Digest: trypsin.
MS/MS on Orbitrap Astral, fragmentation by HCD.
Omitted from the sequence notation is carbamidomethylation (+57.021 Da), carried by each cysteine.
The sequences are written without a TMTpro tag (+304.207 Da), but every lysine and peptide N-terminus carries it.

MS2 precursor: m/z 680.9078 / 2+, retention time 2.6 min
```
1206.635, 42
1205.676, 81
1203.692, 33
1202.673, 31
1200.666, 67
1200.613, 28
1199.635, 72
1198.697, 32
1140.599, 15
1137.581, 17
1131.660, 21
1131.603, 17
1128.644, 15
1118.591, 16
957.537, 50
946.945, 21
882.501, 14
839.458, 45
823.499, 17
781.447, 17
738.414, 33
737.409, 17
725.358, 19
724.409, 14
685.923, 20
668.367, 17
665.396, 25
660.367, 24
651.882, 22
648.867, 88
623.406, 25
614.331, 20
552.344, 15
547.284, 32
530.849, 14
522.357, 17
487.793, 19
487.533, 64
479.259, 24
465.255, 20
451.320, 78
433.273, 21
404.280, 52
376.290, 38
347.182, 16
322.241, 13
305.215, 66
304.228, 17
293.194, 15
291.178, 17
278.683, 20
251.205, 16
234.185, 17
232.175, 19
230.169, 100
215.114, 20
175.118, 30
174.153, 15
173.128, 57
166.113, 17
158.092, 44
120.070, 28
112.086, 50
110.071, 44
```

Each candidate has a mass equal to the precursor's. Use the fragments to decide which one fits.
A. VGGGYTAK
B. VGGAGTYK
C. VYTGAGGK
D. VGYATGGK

Option A: VGGGYTAK.

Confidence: 0.95
Fragment matches: y1 at 451.32 | y2 at 522.36 | y3 at 623.41 | y7 at 957.54 | b1 at 404.28 | b5 at 738.41 | b6 at 839.46 | y6-H2O at 882.50 | a1 at 376.29 | cleaved tag at 305.22